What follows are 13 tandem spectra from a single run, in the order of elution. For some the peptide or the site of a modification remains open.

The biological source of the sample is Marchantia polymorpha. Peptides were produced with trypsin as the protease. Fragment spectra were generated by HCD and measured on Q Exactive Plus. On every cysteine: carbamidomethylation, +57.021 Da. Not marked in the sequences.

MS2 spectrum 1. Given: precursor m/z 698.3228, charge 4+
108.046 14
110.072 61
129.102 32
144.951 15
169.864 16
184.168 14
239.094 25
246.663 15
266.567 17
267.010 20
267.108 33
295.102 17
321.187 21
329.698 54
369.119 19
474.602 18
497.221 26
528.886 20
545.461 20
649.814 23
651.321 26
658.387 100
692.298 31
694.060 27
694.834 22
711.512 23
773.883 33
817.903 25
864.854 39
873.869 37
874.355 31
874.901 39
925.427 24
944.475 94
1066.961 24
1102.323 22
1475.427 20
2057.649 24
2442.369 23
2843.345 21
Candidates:
#1 HEMVKDEATDSGTSGGGSVGNDPNTAKK selected as M+1, probable, 90%
Fragment matches:
y6: 658.39
y6^2+: 329.70
y9: 944.48
y14^2+: 651.32
y15^2+: 694.83
y17^2+: 773.88
y19^2+: 874.90
y20^2+: 925.43
b2: 267.11
b4: 497.22
b18^2+: 873.87
y1-H2O: 129.10
y6-NH3^2+: 321.19
b13-H2O^2+: 692.30
b18-H2O^2+: 864.85
H immonium: 110.07

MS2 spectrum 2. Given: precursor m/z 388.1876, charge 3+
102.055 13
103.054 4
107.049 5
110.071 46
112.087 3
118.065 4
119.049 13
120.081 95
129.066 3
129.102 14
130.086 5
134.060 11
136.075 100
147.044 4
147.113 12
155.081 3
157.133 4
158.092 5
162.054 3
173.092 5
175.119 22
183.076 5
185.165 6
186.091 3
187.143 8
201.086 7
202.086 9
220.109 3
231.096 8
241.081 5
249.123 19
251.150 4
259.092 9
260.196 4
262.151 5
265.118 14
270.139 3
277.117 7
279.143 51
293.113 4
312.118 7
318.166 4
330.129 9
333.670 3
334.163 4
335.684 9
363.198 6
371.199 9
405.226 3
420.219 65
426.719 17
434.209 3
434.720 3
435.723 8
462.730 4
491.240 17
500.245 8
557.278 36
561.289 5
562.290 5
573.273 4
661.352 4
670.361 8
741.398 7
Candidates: not identified

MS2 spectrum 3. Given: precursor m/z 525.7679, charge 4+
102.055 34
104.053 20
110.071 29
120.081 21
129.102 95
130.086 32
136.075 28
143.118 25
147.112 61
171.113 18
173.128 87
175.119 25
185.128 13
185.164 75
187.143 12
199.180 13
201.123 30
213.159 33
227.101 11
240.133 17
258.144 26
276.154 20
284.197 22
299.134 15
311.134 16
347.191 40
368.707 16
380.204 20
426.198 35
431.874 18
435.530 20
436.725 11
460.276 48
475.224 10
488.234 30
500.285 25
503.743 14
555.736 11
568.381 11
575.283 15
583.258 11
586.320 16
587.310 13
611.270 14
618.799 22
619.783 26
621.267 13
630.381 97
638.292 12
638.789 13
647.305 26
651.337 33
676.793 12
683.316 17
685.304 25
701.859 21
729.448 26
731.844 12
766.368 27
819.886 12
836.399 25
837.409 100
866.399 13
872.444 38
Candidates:
#1 KGGHEEVEKEDMVGLLAEK selected as M+2, confident, 99%
Fragment matches:
y1: 147.11
y2: 276.15
y3: 347.19
y4: 460.28
y6: 630.38
y7: 729.45
b4: 380.20
b6: 638.29
b8: 866.40
b11^2+: 619.78
b12^2+: 685.30
b15^2+: 819.89
y1-H2O: 129.10
y1-NH3: 130.09
y2-H2O: 258.14
b6-NH3: 621.27
b6-NH3^2+: 311.13
b11-NH3^2+: 611.27
b12-NH3^2+: 676.79
internal GLL: 284.20
E immonium: 102.06
M immonium: 104.05
H immonium: 110.07

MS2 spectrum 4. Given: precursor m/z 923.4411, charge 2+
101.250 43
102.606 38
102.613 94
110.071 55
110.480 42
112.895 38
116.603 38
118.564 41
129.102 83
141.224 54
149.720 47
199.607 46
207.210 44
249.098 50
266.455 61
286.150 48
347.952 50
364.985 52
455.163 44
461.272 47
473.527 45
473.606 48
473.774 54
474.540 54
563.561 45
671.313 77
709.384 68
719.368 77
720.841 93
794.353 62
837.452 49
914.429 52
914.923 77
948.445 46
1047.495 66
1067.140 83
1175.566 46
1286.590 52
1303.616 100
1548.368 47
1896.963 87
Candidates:
#1 YIEHQQVNN(deam)GWSLEK, probable, 85%
Fragment matches:
y6: 719.37
y8: 948.45
y9: 1047.50
y10: 1175.57
y11: 1303.62
y12^2+: 720.84
b5: 671.31
y1-H2O: 129.10
y11-NH3: 1286.59
p-H2O^2+: 914.43
p-NH3^2+: 914.92
H immonium: 110.07

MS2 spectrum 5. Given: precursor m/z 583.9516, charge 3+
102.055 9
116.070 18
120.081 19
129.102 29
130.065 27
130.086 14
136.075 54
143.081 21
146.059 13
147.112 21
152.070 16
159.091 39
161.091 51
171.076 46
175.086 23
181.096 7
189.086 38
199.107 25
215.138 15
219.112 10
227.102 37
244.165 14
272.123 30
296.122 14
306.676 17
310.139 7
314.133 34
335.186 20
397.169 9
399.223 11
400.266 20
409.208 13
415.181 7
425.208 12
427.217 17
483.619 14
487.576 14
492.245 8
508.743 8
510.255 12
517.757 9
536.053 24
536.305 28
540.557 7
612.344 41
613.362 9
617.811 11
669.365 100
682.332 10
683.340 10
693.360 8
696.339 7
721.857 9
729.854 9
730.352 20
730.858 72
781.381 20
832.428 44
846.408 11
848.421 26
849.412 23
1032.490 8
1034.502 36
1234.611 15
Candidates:
#1 TSTPESIW(ox)YGPDRPK, likely, 75%
Fragment matches:
y1: 147.11
y2: 244.17
y3: 400.27
y5: 612.34
y5^2+: 306.68
y6: 669.37
y6^2+: 335.19
y7: 832.43
y8: 1034.50
y8^2+: 517.76
y10: 1234.61
y10^2+: 617.81
y11^2+: 682.33
y12^2+: 730.86
y12^3+: 487.58
y13^2+: 781.38
b2: 189.09
y1-H2O: 129.10
y1-NH3: 130.09
y12-H2O^2+: 721.86
b2-H2O: 171.08
b3-H2O: 272.12
a2: 161.09
internal TP-H2O: 181.10
internal TP: 199.11
internal PE: 227.10
internal PES-H2O: 296.12
internal PES: 314.13
internal STPE: 415.18
internal PESI: 427.22
E immonium: 102.06
Y immonium: 136.08
W immonium: 159.09

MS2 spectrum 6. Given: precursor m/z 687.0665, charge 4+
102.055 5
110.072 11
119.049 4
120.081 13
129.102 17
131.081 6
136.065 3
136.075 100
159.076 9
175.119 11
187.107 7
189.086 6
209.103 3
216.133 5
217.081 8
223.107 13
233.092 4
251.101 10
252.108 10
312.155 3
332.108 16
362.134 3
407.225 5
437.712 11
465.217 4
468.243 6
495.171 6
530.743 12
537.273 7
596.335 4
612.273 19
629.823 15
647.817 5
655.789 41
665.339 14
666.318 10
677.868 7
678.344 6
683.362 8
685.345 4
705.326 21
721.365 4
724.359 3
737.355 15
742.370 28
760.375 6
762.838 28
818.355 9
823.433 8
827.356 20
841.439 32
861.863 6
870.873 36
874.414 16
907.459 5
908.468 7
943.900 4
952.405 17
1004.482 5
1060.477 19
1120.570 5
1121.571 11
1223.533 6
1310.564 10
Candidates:
#1 ASSKPVDGVYSEDVSYGEHAEQYAR selected as M+1, confident, 99%
Fragment matches:
y1: 175.12
y4: 537.27
y5: 666.32
y6: 737.36
y7: 874.41
y7^2+: 437.71
y9: 1060.48
y9^2+: 530.74
y10: 1223.53
y10^2+: 612.27
y11: 1310.56
y11^2+: 655.79
y12^2+: 705.33
y13^2+: 762.84
y14^2+: 827.36
y15^2+: 870.87
y16^2+: 952.41
b2: 159.08
b7: 685.35
b8: 742.37
b9: 841.44
y14-H2O^2+: 818.36
y15-H2O^2+: 861.86
y16-NH3^2+: 943.90
b8-H2O: 724.36
b9-H2O: 823.43
a2: 131.08
internal VS: 187.11
internal SE-CO: 189.09
internal HA: 209.10
internal SK: 216.13
internal SE: 217.08
internal YS-CO: 223.11
internal YS-H2O: 233.09
internal YS: 251.10
internal PVD: 312.16
internal SED: 332.11
internal PVDGV: 468.24
internal YSED: 495.17
E immonium: 102.06
H immonium: 110.07
Y immonium: 136.08

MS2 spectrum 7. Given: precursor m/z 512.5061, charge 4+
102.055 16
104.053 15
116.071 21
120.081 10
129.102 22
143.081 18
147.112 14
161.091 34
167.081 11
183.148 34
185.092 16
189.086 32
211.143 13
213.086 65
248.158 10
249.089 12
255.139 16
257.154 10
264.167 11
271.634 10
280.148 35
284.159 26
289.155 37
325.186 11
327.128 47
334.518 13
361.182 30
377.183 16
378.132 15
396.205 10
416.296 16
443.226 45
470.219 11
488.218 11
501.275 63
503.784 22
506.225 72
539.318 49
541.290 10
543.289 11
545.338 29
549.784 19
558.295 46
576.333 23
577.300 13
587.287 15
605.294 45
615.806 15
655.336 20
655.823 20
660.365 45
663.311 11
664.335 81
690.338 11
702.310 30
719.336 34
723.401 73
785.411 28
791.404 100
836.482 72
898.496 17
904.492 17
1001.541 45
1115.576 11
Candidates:
#1 KTM(ox)EVNPDNPIMDELRK selected as M+1, confident, 99%
Fragment matches:
y1: 147.11
y3: 416.30
y4: 545.34
y5: 660.37
y6: 791.40
y6^2+: 396.21
y7: 904.49
y8: 1001.54
y8^2+: 501.28
y8^3+: 334.52
y9: 1115.58
y9^2+: 558.30
y10^2+: 615.81
y11^2+: 664.34
y11^3+: 443.23
b3: 377.18
b4: 506.23
b5: 605.29
b6: 719.34
y1-H2O: 129.10
y4-H2O^2+: 264.17
y9-NH3^2+: 549.78
y11-H2O^2+: 655.34
y11-NH3^2+: 655.82
b4-H2O: 488.22
b5-H2O: 587.29
b6-NH3: 702.31
a5: 577.30
internal PI-CO: 183.15
internal PD-CO: 185.09
internal PI: 211.14
internal PD: 213.09
internal TM(ox): 249.09
internal NPI: 325.19
internal NPD: 327.13
internal TM(ox)E: 378.13
E immonium: 102.06
M immonium: 104.05

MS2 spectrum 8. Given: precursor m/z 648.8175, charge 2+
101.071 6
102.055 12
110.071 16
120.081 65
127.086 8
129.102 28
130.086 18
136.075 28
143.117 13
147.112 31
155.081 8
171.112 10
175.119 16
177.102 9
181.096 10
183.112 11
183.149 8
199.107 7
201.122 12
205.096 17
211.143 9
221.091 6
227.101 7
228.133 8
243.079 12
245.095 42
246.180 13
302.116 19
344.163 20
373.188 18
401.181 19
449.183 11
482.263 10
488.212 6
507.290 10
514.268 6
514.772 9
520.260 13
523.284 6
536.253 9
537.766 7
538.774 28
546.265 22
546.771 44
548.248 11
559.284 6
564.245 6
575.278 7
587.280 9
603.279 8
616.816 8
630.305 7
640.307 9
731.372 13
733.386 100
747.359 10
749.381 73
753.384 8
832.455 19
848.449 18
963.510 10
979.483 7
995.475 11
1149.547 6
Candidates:
#1 FGPM(ox)VP(ox)EGGFVK, possible, 60%
Fragment matches:
y1: 147.11
y2: 246.18
y5: 507.29
y7: 749.38
y8: 848.45
y9: 995.48
y10^2+: 546.77
y11: 1149.55
y11^2+: 575.28
b2: 205.10
b4: 449.18
b5: 548.25
y1-H2O: 129.10
y1-NH3: 130.09
y7-H2O: 731.37
y10-CH4SO^2+: 514.77
y10-H2O^2+: 537.77
a2: 177.10
a5: 520.26
p-CH4SO^2+: 616.82
p-NH3^2+: 640.31
internal GPM(ox): 302.12
internal PM(ox)V: 344.16
internal GPM(ox)V: 401.18
internal P(ox)EGGFV: 603.28
E immonium: 102.06
F immonium: 120.08

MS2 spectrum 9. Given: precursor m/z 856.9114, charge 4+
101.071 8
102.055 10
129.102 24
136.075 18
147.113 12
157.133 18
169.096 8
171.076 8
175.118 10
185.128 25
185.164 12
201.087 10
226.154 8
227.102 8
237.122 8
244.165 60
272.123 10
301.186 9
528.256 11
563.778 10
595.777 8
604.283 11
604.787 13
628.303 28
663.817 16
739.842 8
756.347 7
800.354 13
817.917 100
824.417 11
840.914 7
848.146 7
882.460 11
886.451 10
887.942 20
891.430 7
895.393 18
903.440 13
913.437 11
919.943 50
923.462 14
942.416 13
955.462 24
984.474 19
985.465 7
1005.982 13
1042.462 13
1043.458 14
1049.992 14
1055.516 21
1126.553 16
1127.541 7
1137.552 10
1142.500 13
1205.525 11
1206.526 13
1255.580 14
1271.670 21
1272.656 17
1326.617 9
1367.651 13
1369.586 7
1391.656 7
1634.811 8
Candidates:
#1 LADYEAHLAAAEASTAGM(ox)PAVMVNHGGVGEGSVPK selected as M+1, confident, 99%
Fragment matches:
y1: 147.11
y2: 244.17
y10: 886.45
y12: 1137.55
y14: 1367.65
y17: 1634.81
y17^2+: 817.92
y18^2+: 891.43
y19^2+: 919.94
y20^2+: 955.46
y21^2+: 1005.98
b2: 185.13
b7: 800.35
b8: 913.44
b9: 984.47
b10: 1055.52
b10^2+: 528.26
b11: 1126.55
b11^2+: 563.78
b12: 1255.58
b12^2+: 628.30
b13: 1326.62
b13^2+: 663.82
b18^2+: 895.39
y1-H2O: 129.10
y2-H2O: 226.15
y19-CH4SO^2+: 887.94
y20-CH4SO^2+: 923.46
a2: 157.13
internal PA: 169.10
internal EA: 201.09
internal AAE: 272.12
E immonium: 102.06
Y immonium: 136.08

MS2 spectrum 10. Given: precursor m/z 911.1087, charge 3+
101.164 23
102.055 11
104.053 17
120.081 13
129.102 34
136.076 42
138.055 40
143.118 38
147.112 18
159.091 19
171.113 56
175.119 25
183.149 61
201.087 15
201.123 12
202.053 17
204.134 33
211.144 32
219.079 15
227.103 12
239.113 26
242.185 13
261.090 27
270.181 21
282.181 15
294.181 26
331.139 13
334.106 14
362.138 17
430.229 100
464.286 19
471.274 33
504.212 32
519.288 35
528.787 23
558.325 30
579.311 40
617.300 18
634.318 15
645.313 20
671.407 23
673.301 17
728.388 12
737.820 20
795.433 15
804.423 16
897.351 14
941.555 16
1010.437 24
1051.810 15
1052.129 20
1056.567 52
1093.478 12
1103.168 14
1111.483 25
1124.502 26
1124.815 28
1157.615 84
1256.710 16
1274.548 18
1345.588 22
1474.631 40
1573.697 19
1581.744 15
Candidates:
#1 METPDHWITYAEVTN(deam)GNVLKPEGK selected as M+1, probable, 90%
Fragment matches:
y1: 147.11
y2: 204.13
y4: 430.23
y5: 558.33
y6: 671.41
y9^2+: 471.27
y10: 1056.57
y10^2+: 528.79
y11: 1157.62
y11^2+: 579.31
b2: 261.09
b3: 362.14
b7: 897.35
b8: 1010.44
b9: 1111.48
b10: 1274.55
b11: 1345.59
b11^2+: 673.30
b12: 1474.63
b12^2+: 737.82
b13: 1573.70
y1-H2O: 129.10
b9-H2O: 1093.48
internal AE: 201.09
internal VT: 201.12
internal PE: 227.10
internal LK: 242.19
E immonium: 102.06
M immonium: 104.05
Y immonium: 136.08
W immonium: 159.09

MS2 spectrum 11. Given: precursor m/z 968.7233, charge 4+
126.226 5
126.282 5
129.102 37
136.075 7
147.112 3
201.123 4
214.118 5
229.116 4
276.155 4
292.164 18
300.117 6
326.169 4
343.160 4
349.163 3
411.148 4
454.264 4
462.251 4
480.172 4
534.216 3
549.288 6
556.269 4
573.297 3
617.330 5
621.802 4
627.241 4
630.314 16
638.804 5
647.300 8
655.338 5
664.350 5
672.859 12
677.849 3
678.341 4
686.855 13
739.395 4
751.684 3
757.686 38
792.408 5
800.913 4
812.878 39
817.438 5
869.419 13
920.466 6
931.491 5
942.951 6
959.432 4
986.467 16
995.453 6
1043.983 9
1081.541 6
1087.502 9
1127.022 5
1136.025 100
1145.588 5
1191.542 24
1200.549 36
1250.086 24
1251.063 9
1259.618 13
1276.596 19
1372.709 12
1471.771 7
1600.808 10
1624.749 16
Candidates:
#1 YKPDITVNVDNLVEPSDSFLPNHPSGDQGSVSSVEK selected as M+1, confident, 99%
Fragment matches:
y1: 147.11
y2: 276.16
y4: 462.25
y5: 549.29
y8: 792.41
y9: 920.47
y13: 1276.60
y13^2+: 638.80
y16: 1624.75
y16^2+: 812.88
y17^2+: 869.42
y18^2+: 942.95
y19^2+: 986.47
y20^2+: 1043.98
y21^2+: 1087.50
y22^2+: 1136.03
y22^3+: 757.69
y23^2+: 1200.55
y24^2+: 1250.09
b2: 292.16
b5: 617.33
b7: 817.44
b8: 931.49
b10: 1145.59
b10^2+: 573.30
b11: 1259.62
b11^2+: 630.31
b12: 1372.71
b12^2+: 686.86
b13: 1471.77
b14: 1600.81
b14^2+: 800.91
y1-H2O: 129.10
y22-H2O^2+: 1127.02
y23-H2O^2+: 1191.54
b11-NH3^2+: 621.80
b12-H2O^2+: 677.85
b12-NH3^2+: 678.34
internal TV: 201.12
internal VN: 214.12
internal DI: 229.12
internal PSD: 300.12
internal PDI: 326.17
internal DNL: 343.16
internal PNH: 349.16
internal KPDI: 454.26
internal PSDSF: 534.22
internal PSDSFL: 647.30
Y immonium: 136.08

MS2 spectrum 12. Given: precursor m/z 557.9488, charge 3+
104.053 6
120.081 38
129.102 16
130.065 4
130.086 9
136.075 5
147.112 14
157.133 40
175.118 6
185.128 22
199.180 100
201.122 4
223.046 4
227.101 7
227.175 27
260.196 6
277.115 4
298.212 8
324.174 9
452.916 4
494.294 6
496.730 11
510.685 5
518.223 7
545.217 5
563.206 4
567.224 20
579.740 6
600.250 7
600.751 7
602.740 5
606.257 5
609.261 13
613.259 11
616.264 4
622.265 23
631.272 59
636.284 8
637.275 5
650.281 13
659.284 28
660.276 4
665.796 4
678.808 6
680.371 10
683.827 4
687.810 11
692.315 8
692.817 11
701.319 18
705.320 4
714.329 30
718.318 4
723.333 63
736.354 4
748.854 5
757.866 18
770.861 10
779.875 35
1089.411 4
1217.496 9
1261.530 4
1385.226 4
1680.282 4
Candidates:
#1 IIAIPETTDWSFLK with a calcium ion in place of two protons (+37.947 Da); the site is not settled, probable, 90%
Fragment matches:
y1: 147.11
y2: 260.20
y4: 494.29
y5: 680.37
y8^2+: 518.22
y10: 1261.53
y10^2+: 631.27
y11^2+: 687.81
y12^2+: 723.33
y13^2+: 779.88
b2: 227.18
b3: 298.21
y1-H2O: 129.10
y1-NH3: 130.09
y10-H2O^2+: 622.27
y11-H2O^2+: 678.81
y12-H2O^2+: 714.33
y13-H2O^2+: 770.86
a2: 199.18
internal IA-CO: 157.13
internal IA: 185.13
internal PE: 227.10
F immonium: 120.08

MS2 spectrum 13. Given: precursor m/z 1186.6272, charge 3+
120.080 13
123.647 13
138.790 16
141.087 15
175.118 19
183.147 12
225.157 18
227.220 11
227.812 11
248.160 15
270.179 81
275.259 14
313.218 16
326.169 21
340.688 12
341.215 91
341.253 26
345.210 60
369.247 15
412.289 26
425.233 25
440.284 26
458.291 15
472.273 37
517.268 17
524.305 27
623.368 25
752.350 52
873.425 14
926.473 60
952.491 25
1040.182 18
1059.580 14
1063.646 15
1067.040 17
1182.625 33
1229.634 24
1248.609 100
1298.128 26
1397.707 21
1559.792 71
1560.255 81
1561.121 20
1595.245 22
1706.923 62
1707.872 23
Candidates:
#1 VGLVAPIDVVVPPGNTGLDPSQTSFFQVLNIPTK plus a potassium ion in place of a proton (+37.956 Da), site not determined, possible, 40%
Fragment matches:
y2: 248.16
y3: 345.21
y4: 458.29
y15: 1706.92
y23^2+: 1248.61
y24^2+: 1298.13
y29^2+: 1559.79
b3: 270.18
b4: 369.25
b5: 440.28
a4: 341.25
a5: 412.29
internal PID: 326.17
internal QVL: 341.22
internal PIDV: 425.23
internal PIDVV: 524.31
internal PIDVVV: 623.37
F immonium: 120.08